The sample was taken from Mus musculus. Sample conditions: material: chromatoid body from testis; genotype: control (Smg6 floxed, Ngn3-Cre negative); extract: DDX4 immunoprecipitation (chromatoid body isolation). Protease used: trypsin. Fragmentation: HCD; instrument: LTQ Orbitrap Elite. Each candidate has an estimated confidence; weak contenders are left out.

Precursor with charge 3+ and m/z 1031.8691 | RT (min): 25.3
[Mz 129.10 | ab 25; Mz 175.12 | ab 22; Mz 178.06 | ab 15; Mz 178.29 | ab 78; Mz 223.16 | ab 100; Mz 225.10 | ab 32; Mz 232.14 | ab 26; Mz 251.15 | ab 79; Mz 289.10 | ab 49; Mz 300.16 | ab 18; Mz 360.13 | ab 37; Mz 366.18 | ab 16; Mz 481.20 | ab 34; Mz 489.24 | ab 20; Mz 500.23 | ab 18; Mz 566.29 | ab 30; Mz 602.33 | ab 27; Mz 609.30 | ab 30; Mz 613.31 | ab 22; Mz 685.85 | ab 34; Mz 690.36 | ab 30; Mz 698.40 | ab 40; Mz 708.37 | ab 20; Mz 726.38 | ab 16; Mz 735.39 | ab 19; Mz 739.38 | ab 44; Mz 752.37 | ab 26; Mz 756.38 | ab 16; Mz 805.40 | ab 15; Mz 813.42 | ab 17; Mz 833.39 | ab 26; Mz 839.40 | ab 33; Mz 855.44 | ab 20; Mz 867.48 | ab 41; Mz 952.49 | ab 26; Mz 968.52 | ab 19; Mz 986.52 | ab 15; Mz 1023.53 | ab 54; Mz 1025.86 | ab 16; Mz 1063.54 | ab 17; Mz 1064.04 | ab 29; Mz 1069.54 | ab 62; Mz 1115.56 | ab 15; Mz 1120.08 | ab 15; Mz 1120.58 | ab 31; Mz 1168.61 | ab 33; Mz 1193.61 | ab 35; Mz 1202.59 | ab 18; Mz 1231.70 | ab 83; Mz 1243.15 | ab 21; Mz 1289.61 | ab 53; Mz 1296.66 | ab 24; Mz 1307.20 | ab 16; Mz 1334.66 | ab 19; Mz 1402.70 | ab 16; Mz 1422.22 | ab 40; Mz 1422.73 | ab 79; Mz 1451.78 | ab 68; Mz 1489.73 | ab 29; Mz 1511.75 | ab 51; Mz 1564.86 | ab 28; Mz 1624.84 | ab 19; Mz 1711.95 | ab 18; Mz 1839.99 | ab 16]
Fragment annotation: y1 +R 175.12, y2 +G 232.14, y4 +QE 489.24, y5 +L 602.33, y6 +H 739.38, y7 +K 867.48, y9 +SD 1069.54, y10 +V 1168.61, y11 +Q 1296.66, y13 +SQ 1511.75, y13^2+ 756.38, y14 +I 1624.84, y19^2+ 1063.54, y20^2+ +L 1120.08, y21^2+ +F 1193.61, y22^2+ +V 1243.15, y23^2+ +K 1307.20, y25^2+ +DD 1422.22, b2 +HI 251.15, b3 +D 366.18, b4 +D 481.20, b5 +K 609.30, b6 +V 708.37, b7 +F 855.44, b8 +L 968.52, b12^2+ 685.85, b13^2+ +V 735.39, b6-18 690.36, b13-18^2+ 726.38, b25-18^2+ 1422.73, a2 223.16, parent-18^3+ 1025.86, int. AEV 300.16, y19^2+ isotope 1064.04, y20^2+ isotope 1120.58
Possible identities:
1. HIDDKVFLTTAEVISQQVSDKHLQEGR (0.99)
Molecular formula: C134H217N39O45; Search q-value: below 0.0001; Measured neutral mass: 3092.585 Da; Stretches of unproven order: H1-I2, T9-E12, S15-Q16, S19-D20, Q24-E25
Likely interfering peptide: HSQFIGYPITLFVEKER, charge 2, m/z 1032.55; its peaks: b2 225.10, b4 500.23, b5 613.31, b7 833.39, y10 1231.70, y12 1451.78, y13 1564.86, y14 1711.95